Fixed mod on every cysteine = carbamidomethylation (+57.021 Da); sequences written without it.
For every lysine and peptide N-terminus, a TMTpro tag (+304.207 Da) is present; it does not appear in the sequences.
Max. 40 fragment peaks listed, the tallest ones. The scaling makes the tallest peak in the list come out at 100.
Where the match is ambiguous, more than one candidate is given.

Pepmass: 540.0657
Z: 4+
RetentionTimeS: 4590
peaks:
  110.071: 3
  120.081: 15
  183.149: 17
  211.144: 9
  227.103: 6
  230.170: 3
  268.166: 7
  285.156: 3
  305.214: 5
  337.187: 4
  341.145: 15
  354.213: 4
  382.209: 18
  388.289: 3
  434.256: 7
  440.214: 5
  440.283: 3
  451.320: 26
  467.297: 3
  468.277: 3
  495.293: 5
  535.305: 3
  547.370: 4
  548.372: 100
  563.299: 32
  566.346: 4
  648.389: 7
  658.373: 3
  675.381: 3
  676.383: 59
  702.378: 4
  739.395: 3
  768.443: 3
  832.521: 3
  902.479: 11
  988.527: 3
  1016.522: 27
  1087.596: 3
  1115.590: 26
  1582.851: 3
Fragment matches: 451.32 is y1, 548.37 is y2, 832.52 is y5, 434.26 is b1, 563.30 is b2, 676.38 is b3, 902.48 is b5, 1016.52 is b6, 1115.59 is b7, 658.37 is b3-H2O, 535.31 is a2, 648.39 is a3, 988.53 is a6, 1087.60 is a7, 183.15 is int LP-CO, 211.14 is int LP, 227.10 is int PE, 268.17 is int PIG, 285.16 is int IGN, 341.15 is int PEN, 382.21 is int PIGN, 440.21 is int PENV, 495.29 is int PIGNI, 305.21 is intact tag
Sequence: EELPENVPIGNIPK, 99%
Modifications: only the fixed ones
Cleavages seen: 9 of 13
From protein: Protocadherin 9 (Pcdh9, A0A8I5ZK96)
Position in protein: 32-45
Neutral mass: 2156.234 Da
Order not shown by the fragments: P4-E5, P8-I9, G10-I12

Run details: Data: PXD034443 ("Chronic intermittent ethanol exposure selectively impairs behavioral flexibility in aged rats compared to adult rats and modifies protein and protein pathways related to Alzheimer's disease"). The sample material stems from Rattus norvegicus. Proteins were digested with trypsin. The experiment used Q Exactive HF as its mass spectrometer.